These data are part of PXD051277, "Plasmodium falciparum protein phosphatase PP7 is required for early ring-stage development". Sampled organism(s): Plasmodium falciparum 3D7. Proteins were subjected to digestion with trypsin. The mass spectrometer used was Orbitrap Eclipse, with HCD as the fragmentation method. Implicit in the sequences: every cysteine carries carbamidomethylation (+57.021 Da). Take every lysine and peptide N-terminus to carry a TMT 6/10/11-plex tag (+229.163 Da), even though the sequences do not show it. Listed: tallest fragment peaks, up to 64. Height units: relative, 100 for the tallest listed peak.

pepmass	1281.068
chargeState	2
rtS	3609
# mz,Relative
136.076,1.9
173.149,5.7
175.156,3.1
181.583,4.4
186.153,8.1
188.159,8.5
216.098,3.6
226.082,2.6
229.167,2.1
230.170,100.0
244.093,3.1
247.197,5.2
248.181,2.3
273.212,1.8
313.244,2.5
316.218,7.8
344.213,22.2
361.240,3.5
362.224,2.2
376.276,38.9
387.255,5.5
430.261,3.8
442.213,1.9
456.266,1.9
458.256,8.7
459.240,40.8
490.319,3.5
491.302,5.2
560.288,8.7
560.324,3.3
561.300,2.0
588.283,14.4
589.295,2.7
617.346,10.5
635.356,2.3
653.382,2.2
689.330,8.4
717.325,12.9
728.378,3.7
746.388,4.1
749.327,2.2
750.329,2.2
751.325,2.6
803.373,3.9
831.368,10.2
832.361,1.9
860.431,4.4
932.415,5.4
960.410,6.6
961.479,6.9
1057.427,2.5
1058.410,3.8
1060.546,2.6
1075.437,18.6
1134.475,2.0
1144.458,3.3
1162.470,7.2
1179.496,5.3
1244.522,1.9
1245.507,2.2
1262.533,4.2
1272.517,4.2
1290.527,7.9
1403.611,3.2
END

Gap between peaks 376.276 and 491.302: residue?
The distance between the peaks is 115.026, which fits the residue mass of aspartate (D), 115.027.

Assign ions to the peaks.
376.276 is y1 +K, 491.302 is y2 +D, 344.213 is b1 +N, 459.240 is b2 +D, 588.283 is b3 +E, 717.325 is b4 +E, 831.368 is b5 +N, 960.410 is b6 +E, 1075.437 is b7 +D, 1162.470 is b8 +S, 1290.527 is b9 +Q, 1403.611 is b10 +L, 560.324 is y3-H3PO4, 617.346 is y4-H3PO4, 746.388 is y5-H3PO4, 860.431 is y6-H3PO4, 961.479 is y7-H3PO4, 1060.546 is y8-H3PO4, 442.213 is b2-NH3, 1057.427 is b7-H2O, 1058.410 is b7-NH3, 1144.458 is b8-H2O, 1272.517 is b9-H2O, 316.218 is a1, 560.288 is a3, 689.330 is a4, 803.373 is a5, 932.415 is a6, 1134.475 is a8, 1262.533 is a9, 216.098 is int. SQ, 226.082 is int. EN-H2O, 244.093 is int. EN, 230.170 is intact tag

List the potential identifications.
NDEENEDSQLVTNEGS[+79.9663]DK (fairly confident, 95%)

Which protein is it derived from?
Kelch domain-containing protein, putative (PF3D7_1468100, Q8IKF6), residues 1705 to 1722.

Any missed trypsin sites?
Missed sites: 0.